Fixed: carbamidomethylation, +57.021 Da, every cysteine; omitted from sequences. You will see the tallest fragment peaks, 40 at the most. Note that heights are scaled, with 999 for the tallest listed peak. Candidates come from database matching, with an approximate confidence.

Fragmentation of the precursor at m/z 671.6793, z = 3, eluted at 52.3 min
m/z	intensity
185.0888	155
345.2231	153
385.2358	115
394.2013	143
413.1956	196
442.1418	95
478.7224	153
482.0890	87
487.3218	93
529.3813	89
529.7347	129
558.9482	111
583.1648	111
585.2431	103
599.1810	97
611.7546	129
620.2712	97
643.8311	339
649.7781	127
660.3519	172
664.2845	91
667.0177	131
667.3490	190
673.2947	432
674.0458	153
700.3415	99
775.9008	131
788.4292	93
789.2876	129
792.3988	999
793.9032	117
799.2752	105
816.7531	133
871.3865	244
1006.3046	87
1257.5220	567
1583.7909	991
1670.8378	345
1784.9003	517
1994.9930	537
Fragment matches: 792.3988: y13²⁺, 1583.7909: y13, 1670.8378: y14, 643.8311: y10²⁺, 413.1956: b4-NH3, 345.2231: y3
Assignment: QTLSPAEQEEWNRVVAR [strong]
Mods: none
Formula: C86H137N27O29
Protein match: L-proline dehydrogenase (SAMN05444388_11539, A0A1M6TKJ6)
Location: 146-162
Species: Flavobacterium johnsoniae
Neutral mass: 2012.016 Da
Stretches of unproven order: Q1-L3, P5-E7, Q8-V14, V15-R17

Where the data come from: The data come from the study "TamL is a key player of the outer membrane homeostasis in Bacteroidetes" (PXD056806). Sample source (organism): Flavobacterium johnsoniae. The sample: medium: CYE medium. Cleaved with trypsin. The data come from timsTOF Pro.